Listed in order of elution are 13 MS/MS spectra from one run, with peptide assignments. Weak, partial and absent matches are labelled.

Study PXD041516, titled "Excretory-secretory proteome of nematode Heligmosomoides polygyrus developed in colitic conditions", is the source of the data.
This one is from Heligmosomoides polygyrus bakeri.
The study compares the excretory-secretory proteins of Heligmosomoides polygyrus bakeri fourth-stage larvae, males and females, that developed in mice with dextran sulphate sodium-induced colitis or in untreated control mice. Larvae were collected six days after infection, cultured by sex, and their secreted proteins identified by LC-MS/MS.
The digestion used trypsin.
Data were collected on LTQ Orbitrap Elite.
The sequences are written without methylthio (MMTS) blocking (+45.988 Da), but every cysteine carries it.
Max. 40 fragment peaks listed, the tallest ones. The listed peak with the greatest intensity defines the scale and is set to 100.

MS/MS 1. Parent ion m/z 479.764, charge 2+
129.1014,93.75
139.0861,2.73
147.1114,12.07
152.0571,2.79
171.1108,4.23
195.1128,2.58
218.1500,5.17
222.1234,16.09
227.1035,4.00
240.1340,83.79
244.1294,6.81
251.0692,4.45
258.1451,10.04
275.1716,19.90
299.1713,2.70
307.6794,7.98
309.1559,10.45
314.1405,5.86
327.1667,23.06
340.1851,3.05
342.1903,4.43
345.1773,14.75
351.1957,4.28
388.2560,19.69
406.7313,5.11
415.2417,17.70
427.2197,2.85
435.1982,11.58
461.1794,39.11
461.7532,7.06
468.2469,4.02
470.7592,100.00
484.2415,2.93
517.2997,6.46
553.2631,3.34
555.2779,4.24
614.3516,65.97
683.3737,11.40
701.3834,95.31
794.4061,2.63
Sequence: EKSPELGAK (confidence 0.99)
PTMs: none
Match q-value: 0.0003
Peaks accounted for: 147.1114 y1, 218.1500 y2, 275.1716 y3, 388.2560 y4, 517.2997 y5, 614.3516 y6, 307.6794 y6++, 701.3834 y7, 351.1957 y7++, 415.2417 y8++, 258.1451 b2, 345.1773 b3, 129.1014 y1-H2O, 683.3737 y7-H2O, 342.1903 y7-H2O++, 406.7313 y8-NH3++, 240.1340 b2-H2O, 327.1667 b3-H2O, 553.2631 b5-H2O, 794.4061 b8-H2O, 470.7592 prec-H2O++, 227.1035 int(PE), 340.1851 int(PEL), 427.2197 int(SPEL), 468.2469 int(PELGA)

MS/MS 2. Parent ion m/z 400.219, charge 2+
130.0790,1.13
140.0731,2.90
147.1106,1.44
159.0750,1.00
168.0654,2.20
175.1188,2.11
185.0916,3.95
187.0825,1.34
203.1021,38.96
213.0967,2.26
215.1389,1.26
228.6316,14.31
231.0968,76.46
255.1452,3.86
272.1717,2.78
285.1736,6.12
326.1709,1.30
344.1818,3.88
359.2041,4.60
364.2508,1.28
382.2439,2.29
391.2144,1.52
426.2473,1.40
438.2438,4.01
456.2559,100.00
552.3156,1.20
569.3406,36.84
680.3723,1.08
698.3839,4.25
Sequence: TLESPPR (confidence 0.80); else TLEPSPR (confidence 0.15)
Peaks accounted for for the first candidate: 175.1188 y1, 272.1717 y2, 456.2559 y4, 228.6316 y4++, 698.3839 y6, 215.1389 b2, 344.1818 b3, 255.1452 y2-NH3, 438.2438 y4-H2O, 680.3723 y6-H2O, 326.1709 b3-H2O, 391.2144 prec-H2O++, 185.0916 int(SP)

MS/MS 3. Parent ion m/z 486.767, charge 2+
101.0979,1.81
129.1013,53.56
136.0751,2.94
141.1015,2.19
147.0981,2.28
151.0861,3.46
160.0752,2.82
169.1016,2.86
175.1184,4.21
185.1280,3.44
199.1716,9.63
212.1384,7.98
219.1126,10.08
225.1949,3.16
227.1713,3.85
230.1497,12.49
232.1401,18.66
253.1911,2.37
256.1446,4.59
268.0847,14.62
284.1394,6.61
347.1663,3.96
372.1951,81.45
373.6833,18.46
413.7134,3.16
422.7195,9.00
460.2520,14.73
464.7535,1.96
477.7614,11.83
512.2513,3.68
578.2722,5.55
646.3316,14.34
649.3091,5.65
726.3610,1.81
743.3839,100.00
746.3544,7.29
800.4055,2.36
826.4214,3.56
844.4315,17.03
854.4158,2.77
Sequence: KTPWLDGR (confidence 0.99)
PTMs: none
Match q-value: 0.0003
Peaks accounted for: 175.1184 y1, 232.1401 y2, 347.1663 y3, 460.2520 y4, 646.3316 y5, 743.3839 y6, 372.1951 y6++, 844.4315 y7, 422.7195 y7++, 230.1497 b2, 726.3610 y6-NH3, 826.4214 y7-H2O, 413.7134 y7-H2O++, 212.1384 b2-H2O, 477.7614 prec-H2O++, 256.1446 int(PW-CO), 284.1394 int(PW), 512.2513 int(PWLD)

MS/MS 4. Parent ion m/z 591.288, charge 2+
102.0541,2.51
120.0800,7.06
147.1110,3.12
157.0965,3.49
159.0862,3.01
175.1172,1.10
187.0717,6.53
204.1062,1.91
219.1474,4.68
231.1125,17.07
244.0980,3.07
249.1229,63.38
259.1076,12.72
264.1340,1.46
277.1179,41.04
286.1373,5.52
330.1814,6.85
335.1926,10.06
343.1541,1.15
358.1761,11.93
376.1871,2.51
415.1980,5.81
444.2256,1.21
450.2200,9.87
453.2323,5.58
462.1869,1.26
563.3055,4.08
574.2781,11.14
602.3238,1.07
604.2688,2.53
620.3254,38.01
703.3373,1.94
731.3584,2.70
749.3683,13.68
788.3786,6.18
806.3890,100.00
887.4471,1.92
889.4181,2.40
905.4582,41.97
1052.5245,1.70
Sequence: EFVGEGLDSTK (confidence 0.99)
PTMs: none
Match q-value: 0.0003
Peaks accounted for: 147.1110 y1, 335.1926 y3, 450.2200 y4, 563.3055 y5, 620.3254 y6, 749.3683 y7, 806.3890 y8, 905.4582 y9, 453.2323 y9++, 1052.5245 y10, 277.1179 b2, 376.1871 b3, 731.3584 y7-H2O, 788.3786 y8-H2O, 887.4471 y9-H2O, 444.2256 y9-H2O++, 259.1076 b2-H2O, 358.1761 b3-H2O, 415.1980 b4-H2O, 102.0541 a1, 249.1229 a2, 157.0965 int(VG), 187.0717 int(GE), 286.1373 int(VGE), 120.0800 imm F

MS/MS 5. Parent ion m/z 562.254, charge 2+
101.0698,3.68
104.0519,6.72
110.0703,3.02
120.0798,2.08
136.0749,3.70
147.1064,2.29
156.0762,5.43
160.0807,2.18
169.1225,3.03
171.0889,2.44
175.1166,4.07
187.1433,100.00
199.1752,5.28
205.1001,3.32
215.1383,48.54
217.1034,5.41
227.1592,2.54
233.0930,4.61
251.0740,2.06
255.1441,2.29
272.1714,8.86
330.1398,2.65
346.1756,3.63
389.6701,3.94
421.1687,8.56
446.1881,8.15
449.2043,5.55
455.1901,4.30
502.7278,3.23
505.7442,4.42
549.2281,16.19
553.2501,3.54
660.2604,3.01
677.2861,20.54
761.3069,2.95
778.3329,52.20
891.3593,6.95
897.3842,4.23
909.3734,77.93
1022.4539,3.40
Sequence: TLMTQQCPR (confidence 0.99)
PTMs: only the fixed ones
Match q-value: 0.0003
Peaks accounted for: 175.1166 y1, 272.1714 y2, 421.1687 y3, 549.2281 y4, 677.2861 y5, 778.3329 y6, 389.6701 y6++, 909.3734 y7, 455.1901 y7++, 1022.4539 y8, 215.1383 b2, 346.1756 b3, 255.1441 y2-NH3, 660.2604 y5-NH3, 761.3069 y6-NH3, 891.3593 y7-H2O, 446.1881 y7-H2O++, 502.7278 y8-H2O++, 187.1433 a2, 553.2501 prec-H2O++, 205.1001 int(MT-CO), 233.0930 int(MT), 101.0698 imm Q, 104.0519 imm M

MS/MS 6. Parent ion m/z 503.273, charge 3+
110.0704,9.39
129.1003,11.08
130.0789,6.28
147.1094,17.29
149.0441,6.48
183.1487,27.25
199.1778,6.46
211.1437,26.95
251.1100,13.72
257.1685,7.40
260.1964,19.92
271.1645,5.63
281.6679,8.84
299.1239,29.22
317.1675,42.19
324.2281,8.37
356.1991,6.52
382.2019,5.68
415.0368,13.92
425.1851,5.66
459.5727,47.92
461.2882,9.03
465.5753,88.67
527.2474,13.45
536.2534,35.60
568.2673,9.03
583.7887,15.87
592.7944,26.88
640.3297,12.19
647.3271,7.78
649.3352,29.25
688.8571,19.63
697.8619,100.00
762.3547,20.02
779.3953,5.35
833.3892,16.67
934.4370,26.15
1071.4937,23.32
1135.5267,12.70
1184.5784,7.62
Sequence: LPIIHTADEEELK (confidence 0.99)
PTMs: none
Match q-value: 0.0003
Peaks accounted for: 260.1964 y2, 647.3271 y5, 762.3547 y6, 833.3892 y7, 934.4370 y8, 1071.4937 y9, 536.2534 y9++, 1184.5784 y10, 592.7944 y10++, 649.3352 y11++, 697.8619 y12++, 465.5753 y12+++, 211.1437 b2, 324.2281 b3, 527.2474 y9-H2O++, 583.7887 y10-H2O++, 640.3297 y11-H2O++, 688.8571 y12-H2O++, 183.1487 a2, 461.2882 int(PIIH), 110.0704 imm H

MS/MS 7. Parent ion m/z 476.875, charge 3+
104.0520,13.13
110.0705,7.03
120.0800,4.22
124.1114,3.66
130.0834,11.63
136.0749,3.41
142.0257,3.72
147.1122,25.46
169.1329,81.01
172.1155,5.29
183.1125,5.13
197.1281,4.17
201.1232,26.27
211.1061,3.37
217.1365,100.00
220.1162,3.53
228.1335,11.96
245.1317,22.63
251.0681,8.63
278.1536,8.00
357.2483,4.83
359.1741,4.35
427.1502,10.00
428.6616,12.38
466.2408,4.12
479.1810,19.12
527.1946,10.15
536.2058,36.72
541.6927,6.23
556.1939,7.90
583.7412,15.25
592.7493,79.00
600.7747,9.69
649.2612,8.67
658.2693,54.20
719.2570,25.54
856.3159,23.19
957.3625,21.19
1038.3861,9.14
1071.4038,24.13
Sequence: LMLNTHYECMK (confidence 0.99)
PTMs: only the fixed ones
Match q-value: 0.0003
Peaks accounted for: 147.1122 y1, 278.1536 y2, 427.1502 y3, 556.1939 y4, 719.2570 y5, 856.3159 y6, 428.6616 y6++, 957.3625 y7, 479.1810 y7++, 1071.4038 y8, 536.2058 y8++, 592.7493 y9++, 658.2693 y10++, 245.1317 b2, 583.7412 y9-H2O++, 649.2612 y10-H2O++, 217.1365 a2, 228.1335 int(LN), 359.1741 int(MLN), 466.2408 int(LNTH), 104.0520 imm M, 110.0705 imm H, 136.0749 imm Y

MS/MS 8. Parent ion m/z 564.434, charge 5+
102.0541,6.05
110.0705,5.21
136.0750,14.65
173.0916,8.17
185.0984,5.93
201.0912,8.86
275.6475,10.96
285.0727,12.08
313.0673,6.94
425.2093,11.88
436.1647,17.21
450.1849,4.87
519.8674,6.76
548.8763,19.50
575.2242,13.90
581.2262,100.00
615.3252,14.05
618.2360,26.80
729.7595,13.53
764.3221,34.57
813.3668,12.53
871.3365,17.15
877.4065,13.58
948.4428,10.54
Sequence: FVRPDCIAEPSVCHADATCDHHTR (confidence 0.90)
PTMs: only the fixed ones
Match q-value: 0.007
Peaks accounted for: 275.6475 y4++, 729.7595 y12++, 519.8674 y13+++, 548.8763 y14+++, 871.3365 y15++, 581.2262 y15+++, 615.3252 b5, 764.3221 b6, 877.4065 b7, 948.4428 b8, 173.0916 int(AT), 102.0541 imm E, 110.0705 imm H

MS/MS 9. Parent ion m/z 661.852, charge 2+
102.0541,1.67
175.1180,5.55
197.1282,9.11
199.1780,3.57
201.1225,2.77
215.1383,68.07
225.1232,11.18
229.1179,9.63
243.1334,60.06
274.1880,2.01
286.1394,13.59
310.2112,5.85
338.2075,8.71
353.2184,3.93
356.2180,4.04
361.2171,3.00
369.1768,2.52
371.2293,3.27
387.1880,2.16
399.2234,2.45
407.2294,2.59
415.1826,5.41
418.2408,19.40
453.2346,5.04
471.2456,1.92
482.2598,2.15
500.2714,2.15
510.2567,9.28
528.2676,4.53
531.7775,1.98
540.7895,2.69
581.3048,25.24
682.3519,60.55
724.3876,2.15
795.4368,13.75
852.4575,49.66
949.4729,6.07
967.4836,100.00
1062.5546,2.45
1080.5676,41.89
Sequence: ELIDGLTYGSVR (confidence 0.99)
PTMs: none
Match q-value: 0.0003
Peaks accounted for: 175.1180 y1, 274.1880 y2, 361.2171 y3, 418.2408 y4, 581.3048 y5, 682.3519 y6, 795.4368 y7, 852.4575 y8, 967.4836 y9, 1080.5676 y10, 540.7895 y10++, 243.1334 b2, 356.2180 b3, 471.2456 b4, 528.2676 b5, 949.4729 y9-H2O, 1062.5546 y10-H2O, 531.7775 y10-H2O++, 225.1232 b2-H2O, 338.2075 b3-H2O, 453.2346 b4-H2O, 510.2567 b5-H2O, 724.3876 b7-H2O, 102.0541 a1, 215.1383 a2, 500.2714 a5, 201.1225 int(ID-CO), 229.1179 int(ID), 286.1394 int(IDG), 387.1880 int(DGLT), 399.2234 int(LIDG)

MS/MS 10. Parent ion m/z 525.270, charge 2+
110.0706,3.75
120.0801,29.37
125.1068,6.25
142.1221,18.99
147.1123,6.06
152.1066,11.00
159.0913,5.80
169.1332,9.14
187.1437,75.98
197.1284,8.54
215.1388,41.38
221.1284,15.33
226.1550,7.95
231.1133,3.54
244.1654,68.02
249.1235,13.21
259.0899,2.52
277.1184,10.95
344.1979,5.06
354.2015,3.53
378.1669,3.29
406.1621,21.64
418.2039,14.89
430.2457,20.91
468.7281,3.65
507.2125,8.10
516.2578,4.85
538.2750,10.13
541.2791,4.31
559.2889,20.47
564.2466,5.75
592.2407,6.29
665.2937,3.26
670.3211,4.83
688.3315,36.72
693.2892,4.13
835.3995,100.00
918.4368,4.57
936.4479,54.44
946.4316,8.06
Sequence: LTFEEWPK (confidence 0.99)
PTMs: none
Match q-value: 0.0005
Peaks accounted for: 147.1123 y1, 244.1654 y2, 430.2457 y3, 559.2889 y4, 688.3315 y5, 835.3995 y6, 418.2039 y6++, 936.4479 y7, 468.7281 y7++, 215.1388 b2, 226.1550 y2-H2O, 541.2791 y4-H2O, 670.3211 y5-H2O, 918.4368 y7-H2O, 197.1284 b2-H2O, 344.1979 b3-H2O, 187.1437 a2, 221.1284 int(TF-CO), 231.1133 int(TF-H2O), 249.1235 int(TF), 277.1184 int(FE), 378.1669 int(TFE), 406.1621 int(FEE), 507.2125 int(TFEE), 592.2407 int(FEEW), 120.0801 imm F, 159.0913 imm W

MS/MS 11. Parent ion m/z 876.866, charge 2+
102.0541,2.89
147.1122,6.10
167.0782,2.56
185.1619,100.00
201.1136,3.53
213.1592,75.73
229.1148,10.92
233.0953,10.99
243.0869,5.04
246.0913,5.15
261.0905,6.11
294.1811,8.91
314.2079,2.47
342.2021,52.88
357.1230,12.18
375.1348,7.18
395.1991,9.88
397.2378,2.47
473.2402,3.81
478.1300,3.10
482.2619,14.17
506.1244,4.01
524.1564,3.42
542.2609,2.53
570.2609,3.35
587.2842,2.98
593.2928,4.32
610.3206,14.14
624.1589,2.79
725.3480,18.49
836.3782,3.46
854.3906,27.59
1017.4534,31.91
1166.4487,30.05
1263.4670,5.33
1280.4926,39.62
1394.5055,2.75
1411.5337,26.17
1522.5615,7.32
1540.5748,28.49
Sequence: LVEMNCYEDQSTFK (confidence 0.99)
PTMs: only the fixed ones
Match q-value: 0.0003
Peaks accounted for: 147.1122 y1, 294.1811 y2, 482.2619 y4, 610.3206 y5, 725.3480 y6, 854.3906 y7, 1017.4534 y8, 1166.4487 y9, 1280.4926 y10, 1411.5337 y11, 1540.5748 y12, 213.1592 b2, 342.2021 b3, 473.2402 b4, 587.2842 b5, 593.2928 y5-NH3, 836.3782 y7-H2O, 1263.4670 y10-NH3, 1394.5055 y11-NH3, 1522.5615 y12-H2O, 570.2609 b5-NH3, 185.1619 a2, 314.2079 a3, 233.0953 int(EM-CO), 246.0913 int(MN), 261.0905 int(EM), 357.1230 int(EMN-H2O), 375.1348 int(EMN), 102.0541 imm E

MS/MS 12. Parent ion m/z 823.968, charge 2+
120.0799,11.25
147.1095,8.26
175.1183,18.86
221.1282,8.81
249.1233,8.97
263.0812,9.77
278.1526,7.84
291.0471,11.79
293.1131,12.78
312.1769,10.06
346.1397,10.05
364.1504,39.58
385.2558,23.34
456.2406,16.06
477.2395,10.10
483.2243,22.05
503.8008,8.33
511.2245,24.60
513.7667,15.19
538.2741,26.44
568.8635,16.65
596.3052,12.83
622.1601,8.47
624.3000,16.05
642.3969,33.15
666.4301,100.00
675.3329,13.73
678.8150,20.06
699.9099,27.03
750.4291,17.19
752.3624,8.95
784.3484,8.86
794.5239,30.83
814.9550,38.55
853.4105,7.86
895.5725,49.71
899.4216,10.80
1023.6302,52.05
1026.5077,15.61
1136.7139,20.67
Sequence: FTDFLQTKPLAPIR (confidence 0.99)
PTMs: none
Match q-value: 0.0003
Peaks accounted for: 175.1183 y1, 385.2558 y3, 666.4301 y6, 794.5239 y7, 895.5725 y8, 1023.6302 y9, 1136.7139 y10, 568.8635 y10++, 642.3969 y11++, 699.9099 y12++, 750.4291 y13++, 249.1233 b2, 364.1504 b3, 624.3000 b5, 752.3624 b6, 853.4105 b7, 503.8008 y9-NH3++, 346.1397 b3-H2O, 221.1282 a2, 596.3052 a5, 814.9550 prec-H2O++, 120.0799 imm F

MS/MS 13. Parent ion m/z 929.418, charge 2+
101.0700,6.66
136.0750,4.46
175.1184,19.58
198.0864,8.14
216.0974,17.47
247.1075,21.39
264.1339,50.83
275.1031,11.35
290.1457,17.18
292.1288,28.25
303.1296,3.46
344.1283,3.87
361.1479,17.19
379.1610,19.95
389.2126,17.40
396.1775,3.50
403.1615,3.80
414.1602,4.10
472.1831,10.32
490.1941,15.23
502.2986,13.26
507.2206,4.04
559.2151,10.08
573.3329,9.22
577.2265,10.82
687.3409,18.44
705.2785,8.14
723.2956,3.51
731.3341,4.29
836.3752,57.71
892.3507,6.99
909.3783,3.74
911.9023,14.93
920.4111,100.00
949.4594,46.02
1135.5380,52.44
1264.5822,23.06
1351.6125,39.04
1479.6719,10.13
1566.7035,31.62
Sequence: QYSQSEWICNALVDR (confidence 0.99)
PTMs: only the fixed ones
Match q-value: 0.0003
Peaks accounted for: 175.1184 y1, 290.1457 y2, 389.2126 y3, 502.2986 y4, 573.3329 y5, 836.3752 y7, 949.4594 y8, 1135.5380 y9, 1264.5822 y10, 1351.6125 y11, 1479.6719 y12, 1566.7035 y13, 292.1288 b2, 379.1610 b3, 507.2206 b4, 723.2956 b6, 909.3783 b7, 731.3341 y12-H2O++, 275.1031 b2-NH3, 361.1479 b3-H2O, 490.1941 b4-NH3, 577.2265 b5-NH3, 705.2785 b6-H2O, 892.3507 b7-NH3, 101.0700 a1, 264.1339 a2, 920.4111 prec-H2O++, 198.0864 int(SQ-H2O), 216.0974 int(SQ), 303.1296 int(SQS), 403.1615 int(SEW), 136.0750 imm Y